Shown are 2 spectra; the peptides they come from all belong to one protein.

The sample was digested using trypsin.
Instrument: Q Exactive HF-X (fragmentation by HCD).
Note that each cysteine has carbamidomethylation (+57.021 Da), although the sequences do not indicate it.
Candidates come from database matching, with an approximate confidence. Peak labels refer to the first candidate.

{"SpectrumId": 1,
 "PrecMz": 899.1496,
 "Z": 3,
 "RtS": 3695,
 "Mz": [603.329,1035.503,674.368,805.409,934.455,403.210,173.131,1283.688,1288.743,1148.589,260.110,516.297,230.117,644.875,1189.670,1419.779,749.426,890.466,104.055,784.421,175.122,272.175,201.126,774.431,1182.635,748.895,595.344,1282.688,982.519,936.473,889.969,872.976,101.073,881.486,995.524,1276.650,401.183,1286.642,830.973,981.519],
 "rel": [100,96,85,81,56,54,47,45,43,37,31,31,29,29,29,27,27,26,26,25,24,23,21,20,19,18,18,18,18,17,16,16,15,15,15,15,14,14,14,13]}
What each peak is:
- 175.12: y1
- 403.21: y3
- 516.30: y4
- 603.33: y5
- 674.37: y6
- 805.41: y7
- 934.46: y8
- 1035.50: y9
- 1148.59: y10
- 1276.65: y11
- 201.13: b2
- 1189.67: b12
- 595.34: b12++
- 1288.74: b13
- 644.88: b13++
- 1419.78: b14
- 774.43: b15++
- 830.97: b16++
- 881.49: b17++
- 872.98: b17-NH3++
- 173.13: a2
- 260.11: internal-MQ
- 101.07: imm. Q
- 104.06: imm. M
Interpretation: SLGGAIIHPTIEVMQLTEMASINNR 99%

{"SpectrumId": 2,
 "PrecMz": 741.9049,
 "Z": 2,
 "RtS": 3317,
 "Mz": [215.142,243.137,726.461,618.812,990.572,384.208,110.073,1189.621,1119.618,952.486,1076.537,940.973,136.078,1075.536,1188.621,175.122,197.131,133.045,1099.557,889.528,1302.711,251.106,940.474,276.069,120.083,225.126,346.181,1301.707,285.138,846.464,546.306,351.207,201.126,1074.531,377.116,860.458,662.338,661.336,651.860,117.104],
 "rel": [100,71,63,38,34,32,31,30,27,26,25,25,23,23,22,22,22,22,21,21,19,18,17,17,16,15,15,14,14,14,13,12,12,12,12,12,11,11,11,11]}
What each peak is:
- 175.12: y1
- 726.46: y6
- 889.53: y7
- 990.57: y8
- 1119.62: y9
- 251.11: b2
- 1302.71: y11-NH3
- 651.86: y11-NH3++
- 346.18: b3-H2O
- 136.08: imm. Y
Interpretation: YSIETYPLIEVR 99%

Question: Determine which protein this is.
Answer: NAD kinase (ppnKA, A0A1D2LYB7, Brochothrix thermosphacta).

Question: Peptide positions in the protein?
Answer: YSIETYPLIEVR (95-106), SLGGAIIHPTIEVMQLTEMASINNR (165-189).

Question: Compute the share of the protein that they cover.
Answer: The peptides cover 37 of the 262 residues, i.e. 14%.